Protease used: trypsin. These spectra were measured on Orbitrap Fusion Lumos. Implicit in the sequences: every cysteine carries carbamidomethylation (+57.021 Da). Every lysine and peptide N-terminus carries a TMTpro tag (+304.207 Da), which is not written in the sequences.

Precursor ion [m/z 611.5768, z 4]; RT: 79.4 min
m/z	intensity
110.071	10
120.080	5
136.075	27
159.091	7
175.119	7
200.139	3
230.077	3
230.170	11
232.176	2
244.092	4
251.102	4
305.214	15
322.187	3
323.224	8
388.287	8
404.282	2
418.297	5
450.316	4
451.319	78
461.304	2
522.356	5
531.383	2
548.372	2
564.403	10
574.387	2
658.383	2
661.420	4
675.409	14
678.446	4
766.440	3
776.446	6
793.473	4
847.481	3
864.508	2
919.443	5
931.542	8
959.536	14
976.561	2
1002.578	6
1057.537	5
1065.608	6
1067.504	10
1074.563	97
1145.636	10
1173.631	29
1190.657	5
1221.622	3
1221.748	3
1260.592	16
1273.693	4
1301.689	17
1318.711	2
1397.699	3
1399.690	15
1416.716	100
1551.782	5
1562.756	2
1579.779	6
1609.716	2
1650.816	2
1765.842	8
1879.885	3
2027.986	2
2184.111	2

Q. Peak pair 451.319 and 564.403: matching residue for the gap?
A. The gap is 113.084, which matches leucine or isoleucine (L/I), residue mass 113.084.

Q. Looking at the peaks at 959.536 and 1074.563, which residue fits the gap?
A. That is a gap of 115.027, so it matches aspartate (D) (residue mass 115.027).

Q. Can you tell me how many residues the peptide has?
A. 15 residues in total.

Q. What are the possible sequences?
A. RVDFHDVQDYADNIK [99%]

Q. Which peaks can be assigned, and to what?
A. 1416.72 is b9+, 1074.56 is b6+, 451.32 is y1+, 1173.63 is b7+, 136.08 is Imm-Y, 1301.69 is b8+, 1399.69 is b9-NH3+, 305.21 is tag ion, 675.41 is b3+, 959.54 is b5+, 110.07 is Imm-H, 564.40 is y2+, 1145.64 is a7+, 931.54 is a5+, 1765.84 is b12+, 1579.78 is b10+, 776.45 is y4-NH3+, 1057.54 is b6-NH3+, 120.08 is Imm-F, 1551.78 is a10+, 1273.69 is a8+, 678.45 is y3+, 661.42 is y3-NH3+, 244.09 is QD internal, 793.47 is y4+, 1879.89 is b13+, 230.08 is DN internal, 847.48 is y5-NH3+, 1650.82 is b11+, 658.38 is b3-NH3+, 1562.76 is b10-NH3+, 864.51 is y5+

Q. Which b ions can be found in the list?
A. b3, b5, b6, b7, b8, b9, b10, b11, b12 and b13.

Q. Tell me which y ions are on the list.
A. y1, y2, y3, y4 and y5.